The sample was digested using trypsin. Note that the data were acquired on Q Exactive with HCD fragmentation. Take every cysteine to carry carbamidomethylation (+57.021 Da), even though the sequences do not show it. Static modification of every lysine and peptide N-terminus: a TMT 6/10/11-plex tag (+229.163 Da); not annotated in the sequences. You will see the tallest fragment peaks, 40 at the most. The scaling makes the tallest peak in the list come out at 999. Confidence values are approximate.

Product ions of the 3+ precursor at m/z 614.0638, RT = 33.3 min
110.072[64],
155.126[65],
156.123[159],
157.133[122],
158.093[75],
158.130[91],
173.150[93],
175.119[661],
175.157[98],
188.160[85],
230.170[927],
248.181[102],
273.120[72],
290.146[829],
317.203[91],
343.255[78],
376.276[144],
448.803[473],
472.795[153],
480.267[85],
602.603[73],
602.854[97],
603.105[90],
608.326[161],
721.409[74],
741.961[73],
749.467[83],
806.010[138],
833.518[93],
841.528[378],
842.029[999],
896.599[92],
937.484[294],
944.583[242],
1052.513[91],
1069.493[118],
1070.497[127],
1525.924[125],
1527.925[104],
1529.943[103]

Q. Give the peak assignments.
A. y1 at 376.276 | y3 at 896.599 | y3++ at 448.803 | y6++ at 749.467 | b1 at 343.255 | b4 at 944.583 | b4++ at 472.795 | cleaved tag at 230.170

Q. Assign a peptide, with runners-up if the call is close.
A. IKEDYKK [highly likely]

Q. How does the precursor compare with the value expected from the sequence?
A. Theoretical m/z = 614.0620, thus error = +3.0 ppm.

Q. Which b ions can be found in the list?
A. b1 and b4.